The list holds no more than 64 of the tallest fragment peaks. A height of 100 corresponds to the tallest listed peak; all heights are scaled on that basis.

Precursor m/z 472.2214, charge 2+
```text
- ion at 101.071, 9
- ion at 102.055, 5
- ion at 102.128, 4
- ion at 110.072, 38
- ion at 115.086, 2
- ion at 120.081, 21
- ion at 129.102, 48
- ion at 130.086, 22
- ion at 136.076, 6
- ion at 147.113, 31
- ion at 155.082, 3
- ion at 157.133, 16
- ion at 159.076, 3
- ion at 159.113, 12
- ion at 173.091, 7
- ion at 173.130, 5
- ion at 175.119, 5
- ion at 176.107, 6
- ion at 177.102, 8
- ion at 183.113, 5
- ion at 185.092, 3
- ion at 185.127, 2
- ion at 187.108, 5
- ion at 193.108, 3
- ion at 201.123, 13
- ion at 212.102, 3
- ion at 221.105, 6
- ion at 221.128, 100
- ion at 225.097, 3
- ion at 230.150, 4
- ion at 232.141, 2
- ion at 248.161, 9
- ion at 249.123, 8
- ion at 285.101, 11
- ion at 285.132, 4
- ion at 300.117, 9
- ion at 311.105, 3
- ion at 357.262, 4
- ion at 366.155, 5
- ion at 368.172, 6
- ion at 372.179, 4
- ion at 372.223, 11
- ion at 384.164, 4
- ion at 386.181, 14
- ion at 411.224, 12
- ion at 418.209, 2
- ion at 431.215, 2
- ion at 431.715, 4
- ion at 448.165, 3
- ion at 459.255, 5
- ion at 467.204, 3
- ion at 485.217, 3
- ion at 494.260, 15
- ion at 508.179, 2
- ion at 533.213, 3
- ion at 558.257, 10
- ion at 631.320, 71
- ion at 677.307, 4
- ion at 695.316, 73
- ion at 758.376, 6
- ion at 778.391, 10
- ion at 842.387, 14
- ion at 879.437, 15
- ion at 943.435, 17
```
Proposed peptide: TFHM(ox)YTK
Assignment confidence: almost certain, 99%
Modifications: oxidation on M4; Calculated monoisotopic mass: 942.4269 Da; Bond coverage: 6 of 6; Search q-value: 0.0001; Protein match: Proteasome subunit alpha type (psma5, Q6TGV6); Position in protein: 225-231; Species: Danio rerio; Observed mass: 942.428 Da
Peak identities:
```text
- ion at 101.071, 9 <unknown>
- ion at 102.055, 5 <unknown>
- ion at 102.128, 4 <unknown>
- ion at 110.072, 38 <imm(H)>
- ion at 115.086, 2 <unknown>
- ion at 120.081, 21 <imm(F)>
- ion at 129.102, 48 <y1-H2O>
- ion at 130.086, 22 <y1-NH3>
- ion at 136.076, 6 <imm(Y)>
- ion at 147.113, 31 <y1>
- ion at 155.082, 3 <unknown>
- ion at 157.133, 16 <unknown>
- ion at 159.076, 3 <unknown>
- ion at 159.113, 12 <unknown>
- ion at 173.091, 7 <unknown>
- ion at 173.130, 5 <unknown>
- ion at 175.119, 5 <unknown>
- ion at 176.107, 6 <unknown>
- ion at 177.102, 8 <unknown>
- ion at 183.113, 5 <unknown>
- ion at 185.092, 3 <unknown>
- ion at 185.127, 2 <unknown>
- ion at 187.108, 5 <unknown>
- ion at 193.108, 3 <unknown>
- ion at 201.123, 13 <unknown>
- ion at 212.102, 3 <unknown>
- ion at 221.105, 6 <unknown>
- ion at 221.128, 100 <a2>
- ion at 225.097, 3 <unknown>
- ion at 230.150, 4 <y2-H2O>
- ion at 232.141, 2 <unknown>
- ion at 248.161, 9 <y2>
- ion at 249.123, 8 <b2>
- ion at 285.101, 11 <internal-HM(ox)>
- ion at 285.132, 4 <internal-FH>
- ion at 300.117, 9 <unknown>
- ion at 311.105, 3 <internal-M(ox)Y>
- ion at 357.262, 4 <unknown>
- ion at 366.155, 5 <unknown>
- ion at 368.172, 6 <b3-H2O>
- ion at 372.179, 4 <unknown>
- ion at 372.223, 11 <unknown>
- ion at 384.164, 4 <unknown>
- ion at 386.181, 14 <b3>
- ion at 411.224, 12 <y3>
- ion at 418.209, 2 <unknown>
- ion at 431.215, 2 <unknown>
- ion at 431.715, 4 <unknown>
- ion at 448.165, 3 <internal-HM(ox)Y>
- ion at 459.255, 5 <unknown>
- ion at 467.204, 3 <unknown>
- ion at 485.217, 3 <unknown>
- ion at 494.260, 15 <y4-CH4SO>
- ion at 508.179, 2 <unknown>
- ion at 533.213, 3 <b4>
- ion at 558.257, 10 <y4>
- ion at 631.320, 71 <y5-CH4SO>
- ion at 677.307, 4 <y5-H2O>
- ion at 695.316, 73 <y5>
- ion at 758.376, 6 <unknown>
- ion at 778.391, 10 <y6-CH4SO>
- ion at 842.387, 14 <y6>
- ion at 879.437, 15 <unknown>
- ion at 943.435, 17 <precursor>
```

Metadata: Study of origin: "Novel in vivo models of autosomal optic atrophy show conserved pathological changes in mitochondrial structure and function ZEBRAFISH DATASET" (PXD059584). This sample is of Danio rerio origin. Recorded for this sample: material: larval heads. Digest: trypsin. MS instrument: Q Exactive. Note that fragments of known charge are reported as if singly charged.